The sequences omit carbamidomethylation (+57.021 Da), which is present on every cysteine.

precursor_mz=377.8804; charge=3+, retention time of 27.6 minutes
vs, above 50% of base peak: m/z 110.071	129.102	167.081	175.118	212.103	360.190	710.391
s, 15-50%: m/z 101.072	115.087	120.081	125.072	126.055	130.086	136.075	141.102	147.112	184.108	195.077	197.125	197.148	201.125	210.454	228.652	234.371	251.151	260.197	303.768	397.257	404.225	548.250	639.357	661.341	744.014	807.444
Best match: LPNPANQHLK - 0.99
Mass error: -0.2 ppm | Matched intensity: 37% | Bonds covered: 6 of 9 | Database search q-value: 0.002 | Protein match: Chitinase-like protein Idgf4 (Idgf4, Q9W303) | Position in protein: 346-355 | Species: Drosophila melanogaster | Order taken from the database: L1-N3, N6-Q7
Identified fragments: 101.072 [imm(Q)] | 110.071 [imm(H)] | 129.102 [y1-18] | 130.086 [y1-17] | 147.112 [y1] | 260.197 [y2] | 397.257 [y3] | 404.225 [y7^2] | 639.357 [y5] | 661.341 [internal-PANQHL] | 710.391 [y6] | 807.444 [y7]

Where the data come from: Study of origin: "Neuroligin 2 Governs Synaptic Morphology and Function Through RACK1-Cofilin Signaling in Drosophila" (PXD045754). This sample is of Drosophila melanogaster origin. Sample conditions: extract: affinity pull-down. Proteins were subjected to digestion with trypsin. Setup: Q Exactive, HCD.